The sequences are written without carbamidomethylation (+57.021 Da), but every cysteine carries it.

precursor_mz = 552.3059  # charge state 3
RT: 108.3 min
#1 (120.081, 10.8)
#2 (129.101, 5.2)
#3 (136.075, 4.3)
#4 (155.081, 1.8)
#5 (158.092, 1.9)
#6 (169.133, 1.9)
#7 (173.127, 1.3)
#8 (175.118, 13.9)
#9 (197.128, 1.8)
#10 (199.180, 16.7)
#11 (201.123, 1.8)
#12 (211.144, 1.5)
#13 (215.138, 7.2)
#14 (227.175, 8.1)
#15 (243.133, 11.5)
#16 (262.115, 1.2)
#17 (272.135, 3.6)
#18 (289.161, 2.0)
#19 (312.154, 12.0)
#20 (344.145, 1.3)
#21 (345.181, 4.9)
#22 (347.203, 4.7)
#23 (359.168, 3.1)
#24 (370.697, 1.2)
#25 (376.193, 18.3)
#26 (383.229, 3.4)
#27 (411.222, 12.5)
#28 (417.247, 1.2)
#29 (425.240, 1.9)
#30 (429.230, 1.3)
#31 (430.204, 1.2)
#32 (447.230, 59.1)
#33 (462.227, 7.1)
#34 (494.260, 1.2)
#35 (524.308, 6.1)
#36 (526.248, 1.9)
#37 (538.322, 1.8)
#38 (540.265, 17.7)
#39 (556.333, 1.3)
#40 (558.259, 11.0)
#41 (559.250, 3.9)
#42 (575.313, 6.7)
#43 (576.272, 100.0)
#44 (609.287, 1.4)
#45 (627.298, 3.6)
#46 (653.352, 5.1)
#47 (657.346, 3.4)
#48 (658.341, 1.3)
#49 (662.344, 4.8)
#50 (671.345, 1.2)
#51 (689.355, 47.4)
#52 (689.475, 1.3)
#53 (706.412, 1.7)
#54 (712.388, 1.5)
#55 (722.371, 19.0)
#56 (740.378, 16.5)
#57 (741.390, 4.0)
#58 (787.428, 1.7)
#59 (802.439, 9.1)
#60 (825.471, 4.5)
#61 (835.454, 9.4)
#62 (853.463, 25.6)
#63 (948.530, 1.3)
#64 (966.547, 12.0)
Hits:
1. LPVDVESLLIEASNR [firm, 99%]
Mods: none; Formula: C72H123N19O25; Precursor error: +1.3 ppm; Share of listed intensity explained: 87%; Backbone bonds with an ion: 12 of 14; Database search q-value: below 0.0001; Source protein: Relaxosome protein TraY (traY, P06627); Taxon: Escherichia coli; Measured neutral mass: 1653.896 Da
Annotation: 175.118 y1+ | 289.161 y2+ | 376.193 y3+ | 447.230 y4+ | 576.272 y5+ | 689.355 y6+ | 345.181 y6++ | 802.439 y7+ | 211.144 b2+ | 425.240 b4+ | 524.308 b5+ | 653.352 b6+ | 740.378 b7+ | 853.463 b8+ | 966.547 b9+ | 158.092 y1-NH3+ | 272.135 y2-NH3+ | 359.168 y3-NH3+ | 430.204 y4-NH3+ | 558.259 y5-H2O+ | 559.250 y5-NH3+ | 671.345 y6-H2O+ | 722.371 b7-H2O+ | 835.454 b8-H2O+ | 948.530 b9-H2O+ | 712.388 a7+ | 825.471 a8+ | 169.133 int(PV-CO) | 173.127 int(SL-CO) | 197.128 int(PV) | 199.180 int(LL-CO) | 201.123 int(SL) | 215.138 int(IE-CO) | 227.175 int(LL) | 243.133 int(IE) | 312.154 int(PVD) | 344.145 int(DVE) | 411.222 int(PVDV) | 429.230 int(VESL) | 540.265 int(PVDVE) | 627.298 int(PVDVES)

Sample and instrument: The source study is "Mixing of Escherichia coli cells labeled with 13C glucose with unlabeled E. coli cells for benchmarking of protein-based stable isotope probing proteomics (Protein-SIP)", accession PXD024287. Sample organism: Escherichia coli. Experimental condition: strain: K-12; material: cell pellet; medium: M9 minimal medium with glucose. Digestion: trypsin. Acquisition: HCD on Q Exactive Plus.